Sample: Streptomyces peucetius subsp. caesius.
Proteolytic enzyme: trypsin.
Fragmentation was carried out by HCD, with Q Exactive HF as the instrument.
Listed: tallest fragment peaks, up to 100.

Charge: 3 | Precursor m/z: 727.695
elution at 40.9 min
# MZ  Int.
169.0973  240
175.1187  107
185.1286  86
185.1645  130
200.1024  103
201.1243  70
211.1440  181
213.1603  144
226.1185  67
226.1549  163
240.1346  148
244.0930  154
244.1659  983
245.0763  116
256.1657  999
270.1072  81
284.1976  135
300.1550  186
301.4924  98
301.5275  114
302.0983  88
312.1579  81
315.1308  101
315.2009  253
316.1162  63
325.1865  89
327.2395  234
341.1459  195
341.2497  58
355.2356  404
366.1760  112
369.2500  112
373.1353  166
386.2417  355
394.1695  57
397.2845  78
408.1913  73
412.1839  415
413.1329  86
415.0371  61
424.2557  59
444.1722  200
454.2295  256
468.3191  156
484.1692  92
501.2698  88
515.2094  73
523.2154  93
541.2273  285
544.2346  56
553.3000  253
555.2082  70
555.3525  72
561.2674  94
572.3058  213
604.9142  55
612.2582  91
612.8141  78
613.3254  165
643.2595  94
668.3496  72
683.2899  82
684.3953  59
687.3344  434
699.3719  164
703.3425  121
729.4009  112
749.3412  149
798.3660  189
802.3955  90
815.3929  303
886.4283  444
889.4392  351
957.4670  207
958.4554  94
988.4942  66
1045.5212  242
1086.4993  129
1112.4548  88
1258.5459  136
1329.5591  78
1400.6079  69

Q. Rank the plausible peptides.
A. AALVLSEPAAGDEAAQDADAAPK (confidence 99%)

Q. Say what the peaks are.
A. 244.1659 y2 | 315.2009 y3 | 386.2417 y4 | 501.2698 y5 | 572.3058 y6 | 687.3344 y7 | 815.3929 y8 | 886.4283 y9 | 957.4670 y10 | 1086.4993 y11 | 1258.5459 y13 | 749.3412 y16^2 | 256.1657 b3 | 355.2356 b4 | 468.3191 b5 | 555.3525 b6 | 684.3953 b7 | 226.1549 y2-18 | 798.3660 y8-17 | 327.2395 a4 | 169.0973 int PA | 185.1286 int AL | 185.1645 int LV-28 | 200.1024 int AQ | 201.1243 int LS | 213.1603 int LV | 240.1346 int PAA | 244.0930 int QD | 245.0763 int DE | 284.1976 int ALV | 302.0983 int GDE | 315.1308 int AQD | 316.1162 int DEA | 373.1353 int AGDE | 397.2845 int ALVL | 412.1839 int PAAGD | 541.2273 int PAAGDE